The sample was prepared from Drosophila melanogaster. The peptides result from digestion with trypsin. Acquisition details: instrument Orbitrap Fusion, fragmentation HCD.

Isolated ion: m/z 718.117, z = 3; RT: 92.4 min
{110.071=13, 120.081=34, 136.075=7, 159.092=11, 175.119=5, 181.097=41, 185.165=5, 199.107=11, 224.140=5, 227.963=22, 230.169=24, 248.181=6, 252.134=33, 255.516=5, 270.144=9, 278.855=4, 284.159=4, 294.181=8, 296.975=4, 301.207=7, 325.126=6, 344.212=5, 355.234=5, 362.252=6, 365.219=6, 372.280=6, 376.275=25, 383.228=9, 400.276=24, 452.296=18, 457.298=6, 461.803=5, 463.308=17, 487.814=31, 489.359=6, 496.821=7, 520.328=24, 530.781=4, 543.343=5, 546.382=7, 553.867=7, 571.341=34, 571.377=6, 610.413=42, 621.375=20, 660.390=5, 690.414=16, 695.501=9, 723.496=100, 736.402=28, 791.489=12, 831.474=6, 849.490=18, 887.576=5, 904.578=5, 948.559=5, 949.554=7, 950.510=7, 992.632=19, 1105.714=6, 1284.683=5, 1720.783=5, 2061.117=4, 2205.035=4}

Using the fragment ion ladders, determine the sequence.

Precursor at m/z 718.117 and 3+, hence neutral mass 2151.329 Da.

Reading from the C-terminal end, the y series starts at water plus a proton (19.018):
y1 376.275: +357.257 = K(+229.16)
y2 463.308: +87.033 = S
y3 520.328: +57.020 = G
y4 621.375: +101.047 = T
y5 736.402: +115.027 = D
y6 849.490: +113.088 = L/I
y7 948.559: +99.069 = V
The whole peptide (MH+) lies 1203.78 above the last y ion, matching an unread stretch

From a start of one proton (1.007), the b ions read from the N-terminal end:
b1 301.207: +300.200 = A with the terminal +229.16
b2 400.276: +99.069 = V
b4 610.413: +210.137 = possibly L/I + P
b5 723.496: +113.083 = L/I
b 992.632: +269.136 = an unread stretch
b 1105.714: +113.082 = L/I

From b 1105.714, y 948.559 and the neutral mass: 99.07 = V

These steps get as far as (tmt)-AV(210.137 Da)L(269.136 Da)LVVLDTGSK(tmt), leaving the gaps open. Read L as L or I.

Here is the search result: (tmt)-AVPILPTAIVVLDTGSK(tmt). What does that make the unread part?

210.137: PI, 210.137 by calculation
269.136: PTA, 269.138 by calculation
The whole peptide comes to 2151.328 Da, against 2151.329 measured.

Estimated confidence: confident, 99%
Annotation: 181.097 is int. PT-H2O; 199.107 is int. PT; 230.169 is cleaved tag; 252.134 is int. PTA-H2O; 270.144 is int. PTA; 301.207 is b(1); 372.280 is a(2); 376.275 is y(1); 383.228 is int. LPTA; 400.276 is b(2); 463.308 is y(2); 520.328 is y(3); 610.413 is b(4); 621.375 is y(4); 695.501 is a(5); 723.496 is b(5); 736.402 is y(5); 831.474 is y(6)-H2O; 849.490 is y(6); 948.559 is y(7); 992.632 is b(8); 1105.714 is b(9)